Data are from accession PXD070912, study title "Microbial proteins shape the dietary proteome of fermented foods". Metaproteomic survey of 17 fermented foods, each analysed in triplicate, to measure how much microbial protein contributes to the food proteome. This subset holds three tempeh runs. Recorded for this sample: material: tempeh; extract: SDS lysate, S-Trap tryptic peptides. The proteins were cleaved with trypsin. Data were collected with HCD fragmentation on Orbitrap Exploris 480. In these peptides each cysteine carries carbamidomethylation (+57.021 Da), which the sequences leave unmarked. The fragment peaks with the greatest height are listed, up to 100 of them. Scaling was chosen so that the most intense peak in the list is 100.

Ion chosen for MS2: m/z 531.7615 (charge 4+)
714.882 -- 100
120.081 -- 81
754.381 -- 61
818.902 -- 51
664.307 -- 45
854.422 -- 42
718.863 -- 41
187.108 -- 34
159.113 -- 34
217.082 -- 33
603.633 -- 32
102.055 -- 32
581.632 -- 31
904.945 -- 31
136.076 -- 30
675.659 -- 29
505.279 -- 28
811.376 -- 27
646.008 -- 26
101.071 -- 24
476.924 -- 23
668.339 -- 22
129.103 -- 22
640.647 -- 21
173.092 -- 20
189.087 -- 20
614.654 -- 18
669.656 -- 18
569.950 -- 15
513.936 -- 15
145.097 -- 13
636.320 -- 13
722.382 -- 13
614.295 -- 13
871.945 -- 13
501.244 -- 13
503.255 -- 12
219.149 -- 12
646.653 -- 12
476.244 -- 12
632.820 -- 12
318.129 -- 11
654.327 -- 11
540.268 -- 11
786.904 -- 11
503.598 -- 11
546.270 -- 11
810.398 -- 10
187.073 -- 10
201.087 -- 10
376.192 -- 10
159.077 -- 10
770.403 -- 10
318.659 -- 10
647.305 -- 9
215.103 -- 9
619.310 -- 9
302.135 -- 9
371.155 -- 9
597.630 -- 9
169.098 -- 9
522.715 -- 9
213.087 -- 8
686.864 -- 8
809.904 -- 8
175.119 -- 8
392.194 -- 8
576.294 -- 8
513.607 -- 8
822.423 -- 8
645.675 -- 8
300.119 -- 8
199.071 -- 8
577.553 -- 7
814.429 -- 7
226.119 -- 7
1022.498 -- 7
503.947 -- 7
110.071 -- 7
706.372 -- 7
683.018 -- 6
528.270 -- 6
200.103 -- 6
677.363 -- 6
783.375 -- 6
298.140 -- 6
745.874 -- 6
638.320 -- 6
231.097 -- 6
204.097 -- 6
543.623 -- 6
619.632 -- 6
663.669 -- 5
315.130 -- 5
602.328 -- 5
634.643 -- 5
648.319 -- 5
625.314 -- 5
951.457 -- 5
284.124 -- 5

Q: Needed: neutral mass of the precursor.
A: 2123.017 Da = 4 × (m/z − 1.00728).

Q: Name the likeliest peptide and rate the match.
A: VSETAEATANKAAEM[Oxidation]KEATR 0.99

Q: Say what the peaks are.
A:
| m/z | ion |
|---|---|
| 754.381 | y14++ |
| 818.902 | y15++ |
| 854.422 | y16++ |
| 718.863 | y13++ |
| 187.108 | b2 |
| 159.113 | a2 |
| 603.633 | y17+++ |
| 102.055 | imm E |
| 904.945 | y17++ |
| 675.659 | y19+++ |
| 668.339 | y12++ |
| 569.950 | y16+++ |
| 722.382 | y14-CH4SO++ |
| 614.295 | b13-NH3++ |
| 503.255 | y14+++ |
| 646.653 | y18+++ |
| 476.244 | y4 |
| 632.820 | y11++ |
| 318.129 | SET internal |
| 786.904 | y15-CH4SO++ |
| 546.270 | y15+++ |
| 376.192 | y6++ |
| 302.135 | ETA internal |
| 169.098 | b2-H2O |
| 686.864 | y13-CH4SO++ |
| 809.904 | y15-H2O++ |
| 175.119 | y1 |
| 822.423 | y16-CH4SO++ |
| 300.119 | SET-H2O internal |
| 1022.498 | y9 |
| 298.140 | b3-H2O |
| 745.874 | y14-NH3++ |
| 951.457 | y8 |
| 284.124 | ETA-H2O internal |

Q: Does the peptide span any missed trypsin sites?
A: 2 missed: after K11 and K16.

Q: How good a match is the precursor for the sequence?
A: Calc. m/z 531.7614, error +0.2 ppm.